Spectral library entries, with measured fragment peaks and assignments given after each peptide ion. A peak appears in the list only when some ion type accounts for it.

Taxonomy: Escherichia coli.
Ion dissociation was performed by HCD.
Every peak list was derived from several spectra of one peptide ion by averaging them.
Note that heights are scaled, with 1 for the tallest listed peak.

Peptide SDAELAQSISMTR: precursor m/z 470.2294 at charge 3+
101.072|0.36 = Imm-Q
102.056|0.16 = Imm-E
104.054|0.19 = Imm-M
112.088|0.08 = Imm-R-17
158.093|0.10 = y1-17
175.073|0.14 = a2
175.120|0.72 = y1
203.068|0.24 = b2
259.142|0.12 = y2-17
274.105|0.12 = b3
276.169|0.11 = y2
403.149|0.17 = b4
407.209|0.14 = y3
494.242|1.00 = y4
516.233|0.14 = b5
587.271|0.09 = b6
607.328|0.21 = y5
694.354|0.40 = y6
822.424|0.10 = y7
Conf.: 0.99

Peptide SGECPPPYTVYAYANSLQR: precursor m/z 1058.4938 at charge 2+
101.071|0.10 = Imm-Q
102.055|0.20 = Imm-E
117.066|0.07 = a2
136.076|0.94 = Imm-Y
145.061|0.23 = b2
167.118|0.16 = int. PP-28
173.074|0.12 = int. CP-28
175.119|0.28 = y1
187.071|0.09 = int. GE
195.113|0.25 = int. PP
201.069|0.13 = int. CP
215.048|0.25 = int. EC-18
233.059|0.23 = int. EC
233.128|0.29 = int. PY-28
256.092|0.07 = b3-18
261.123|0.21 = int. PY
274.103|0.24 = b3
286.151|0.09 = y2-17
290.080|0.18 = int. GEC
303.177|0.07 = y2
344.160|0.22 = int. PYT-18
358.176|0.16 = int. PPY
359.101|0.08 = b4-18
362.170|0.22 = int. PYT
377.112|0.22 = b4
416.261|0.06 = y3
443.228|0.10 = int. NSLQ
455.228|0.16 = int. PPPY
456.154|0.08 = b5-18
459.224|0.15 = int. PPYT
461.238|0.07 = int. PYTV
474.165|0.21 = b5
486.268|0.07 = y4-17
503.293|0.10 = y4
543.222|0.12 = a6
558.291|0.12 = int. PPYTV
571.216|0.10 = b6
600.309|0.06 = y5-17
617.335|0.14 = y5
688.372|0.30 = y6
721.354|0.07 = int. PPYTVY
764.385|0.06 = y13-18^2
812.908|0.08 = y14-18^2
813.408|0.10 = y14-17^2
821.913|1.00 = y14^2
851.435|0.43 = y7
870.440|0.23 = y15^2
922.472|0.56 = y8
1085.536|0.94 = y9
1184.605|0.40 = y10
1285.652|0.42 = y11
1448.713|0.16 = y12
1545.767|0.59 = y13
1642.819|0.42 = y14
1739.862|0.09 = y15
Conf.: 0.99

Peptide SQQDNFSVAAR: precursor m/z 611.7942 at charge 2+
101.071|0.37 = Imm-Q
120.081|0.05 = Imm-F
158.093|0.03 = y1-17
175.119|0.34 = y1
188.103|0.13 = a2
198.087|0.12 = b2-18
199.072|0.17 = b2-17
216.098|1.00 = b2
229.129|0.03 = y2-17
244.093|0.09 = int. QD
246.156|0.22 = y2
257.123|0.04 = int. QQ
300.167|0.03 = y3-17
317.193|0.50 = y3
327.130|0.05 = b3-17
344.157|0.10 = b3
358.136|0.04 = int. QDN
416.261|0.24 = y4
441.171|0.03 = b4-18
503.293|0.76 = y5
650.362|0.40 = y6
747.376|0.04 = y7-17
764.404|0.53 = y7
879.431|0.66 = y8
989.480|0.04 = y9-18
990.467|0.18 = y9-17
1007.489|0.79 = y9
1118.520|0.04 = y10-17
Conf.: 0.99